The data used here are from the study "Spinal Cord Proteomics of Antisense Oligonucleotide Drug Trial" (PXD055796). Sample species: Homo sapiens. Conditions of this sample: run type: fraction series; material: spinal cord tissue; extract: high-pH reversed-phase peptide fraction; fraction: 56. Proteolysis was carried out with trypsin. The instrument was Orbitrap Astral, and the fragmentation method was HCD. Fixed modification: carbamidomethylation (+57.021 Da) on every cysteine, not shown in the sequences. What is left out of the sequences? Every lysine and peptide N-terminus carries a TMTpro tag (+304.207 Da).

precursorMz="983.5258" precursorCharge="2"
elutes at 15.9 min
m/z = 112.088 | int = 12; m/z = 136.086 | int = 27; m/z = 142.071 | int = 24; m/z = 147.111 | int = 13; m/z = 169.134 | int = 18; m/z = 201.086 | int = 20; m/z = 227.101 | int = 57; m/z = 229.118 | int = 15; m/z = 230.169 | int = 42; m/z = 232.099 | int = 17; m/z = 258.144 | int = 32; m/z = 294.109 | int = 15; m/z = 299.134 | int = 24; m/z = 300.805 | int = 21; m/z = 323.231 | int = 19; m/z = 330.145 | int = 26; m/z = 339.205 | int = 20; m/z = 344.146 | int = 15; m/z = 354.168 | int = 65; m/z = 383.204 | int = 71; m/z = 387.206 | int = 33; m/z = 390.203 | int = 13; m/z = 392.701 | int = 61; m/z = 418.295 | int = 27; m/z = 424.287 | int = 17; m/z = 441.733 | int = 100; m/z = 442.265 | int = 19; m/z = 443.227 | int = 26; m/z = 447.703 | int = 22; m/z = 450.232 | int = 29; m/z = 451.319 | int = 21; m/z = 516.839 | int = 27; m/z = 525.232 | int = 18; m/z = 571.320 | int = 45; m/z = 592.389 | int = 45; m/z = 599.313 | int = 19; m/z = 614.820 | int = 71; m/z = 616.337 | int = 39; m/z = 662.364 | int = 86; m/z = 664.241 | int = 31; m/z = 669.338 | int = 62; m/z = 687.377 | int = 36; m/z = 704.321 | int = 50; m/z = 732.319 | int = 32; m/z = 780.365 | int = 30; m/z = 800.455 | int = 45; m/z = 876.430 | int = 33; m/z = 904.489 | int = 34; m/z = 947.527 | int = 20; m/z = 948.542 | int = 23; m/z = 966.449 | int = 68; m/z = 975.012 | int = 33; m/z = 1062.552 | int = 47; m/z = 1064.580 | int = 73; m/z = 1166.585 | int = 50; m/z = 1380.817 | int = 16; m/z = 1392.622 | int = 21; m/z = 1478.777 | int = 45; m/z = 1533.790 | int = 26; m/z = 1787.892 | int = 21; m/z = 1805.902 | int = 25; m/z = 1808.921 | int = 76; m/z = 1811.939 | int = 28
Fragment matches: b_1 = 418.295; y_5-NH3 = 599.313; y_5 = 616.337; b_3 = 662.364; y_6 = 687.377; y_7 = 800.455; b_5 = 904.489; y_8 = 947.527; parent-NH3 2+ = 975.012; y_9 = 1062.552; b_7 = 1166.585
First choice: LEDEIDFLAQELAR (confident, 99%)
Modifications: only the fixed ones | Molecular formula: C81[13C]7H141N19[15N]2O29 | Theoretical neutral mass: 1965.0380 Da | Backbone bonds with an ion: 7 of 13 | Protein: Neural proliferation differentiation and control protein 1 (NPDC1, Q9NQX5) | Species: Homo sapiens | Neutral mass: 1965.037 Da | Stretches of unproven order: E2-D3, E4-I5, Q10-R14